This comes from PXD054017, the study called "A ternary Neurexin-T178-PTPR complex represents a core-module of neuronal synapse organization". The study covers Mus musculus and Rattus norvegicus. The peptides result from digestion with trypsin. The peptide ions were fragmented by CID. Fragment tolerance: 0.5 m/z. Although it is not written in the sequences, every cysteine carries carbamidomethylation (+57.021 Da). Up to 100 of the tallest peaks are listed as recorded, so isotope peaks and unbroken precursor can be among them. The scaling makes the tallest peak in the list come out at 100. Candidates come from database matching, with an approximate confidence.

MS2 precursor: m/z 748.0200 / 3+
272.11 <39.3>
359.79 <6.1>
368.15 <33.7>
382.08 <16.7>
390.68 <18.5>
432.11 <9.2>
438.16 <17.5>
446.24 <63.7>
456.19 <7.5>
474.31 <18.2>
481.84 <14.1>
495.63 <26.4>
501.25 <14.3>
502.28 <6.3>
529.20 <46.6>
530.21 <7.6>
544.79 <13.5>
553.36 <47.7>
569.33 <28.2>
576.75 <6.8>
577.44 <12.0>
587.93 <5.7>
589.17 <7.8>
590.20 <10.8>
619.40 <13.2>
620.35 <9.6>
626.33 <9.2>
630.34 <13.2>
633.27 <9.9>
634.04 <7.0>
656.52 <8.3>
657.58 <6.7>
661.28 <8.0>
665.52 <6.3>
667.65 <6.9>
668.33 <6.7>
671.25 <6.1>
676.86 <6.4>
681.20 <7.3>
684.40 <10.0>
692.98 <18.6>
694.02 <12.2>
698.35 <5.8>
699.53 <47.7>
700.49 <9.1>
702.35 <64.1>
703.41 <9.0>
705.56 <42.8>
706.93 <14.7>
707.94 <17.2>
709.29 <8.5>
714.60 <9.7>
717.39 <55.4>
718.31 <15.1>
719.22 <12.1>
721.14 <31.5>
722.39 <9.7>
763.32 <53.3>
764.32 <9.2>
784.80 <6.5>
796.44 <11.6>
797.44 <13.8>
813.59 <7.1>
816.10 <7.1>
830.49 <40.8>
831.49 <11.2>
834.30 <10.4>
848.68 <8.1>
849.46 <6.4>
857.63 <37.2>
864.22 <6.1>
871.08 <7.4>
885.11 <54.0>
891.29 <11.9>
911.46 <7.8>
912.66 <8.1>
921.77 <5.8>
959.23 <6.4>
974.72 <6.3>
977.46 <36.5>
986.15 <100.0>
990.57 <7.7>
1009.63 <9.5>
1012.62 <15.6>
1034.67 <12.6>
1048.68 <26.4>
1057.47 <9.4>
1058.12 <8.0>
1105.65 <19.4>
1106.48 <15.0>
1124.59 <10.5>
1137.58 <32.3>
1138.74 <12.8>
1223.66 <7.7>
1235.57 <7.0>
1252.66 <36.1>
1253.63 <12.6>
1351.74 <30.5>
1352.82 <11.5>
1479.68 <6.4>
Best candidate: RDPCPHQVDCFLSRPTEK
Posterior probability: 0.99
Not ruled out: n/a
Modified residues: only the fixed ones | Calculated mass: 2241.0419 Da | Matched intensity: 57% | Precursor neutral mass: 2241.038 Da | Residues whose order the peaks leave open: R1-D2, P3-C4, P15-T16
Identified fragments: 474.31 -> y4 | 630.34 -> y5 +R | 717.39 -> y6 +S | 830.49 -> y7 +L | 977.46 -> y8 +F | 1137.58 -> y9 +C | 569.33 -> y9++ | 1252.66 -> y10 +D | 1351.74 -> y11 +V | 1479.68 -> y12 +Q | 857.63 -> y14++ +PH | 986.15 -> y16++ +PC | 272.11 -> b2 +RD | 529.20 -> b4 +PC | 626.33 -> b5 +P | 382.08 -> b6++ +H | 891.29 -> b7 +Q | 446.24 -> b7++ | 990.57 -> b8 +V | 553.36 -> b9++ +D | 633.27 -> b10++ +C | 706.93 -> b11++ +F | 885.11 -> b14++ +LSR | 656.52 -> b16+++ +PT | 1048.68 -> b17++ +E | 699.53 -> b17+++ | 456.19 -> y4-H2O | 1235.57 -> y10-NH3 | 1034.67 -> y17-H2O++ | 501.25 -> a4 | 763.32 -> b6 or b12++ | 530.21 -> b4 M+1 | 718.31 -> y6 M+1 | 831.49 -> y7 M+1 | 1138.74 -> y9 M+1 | 1253.63 -> y10 M+1 | 1352.82 -> y11 M+1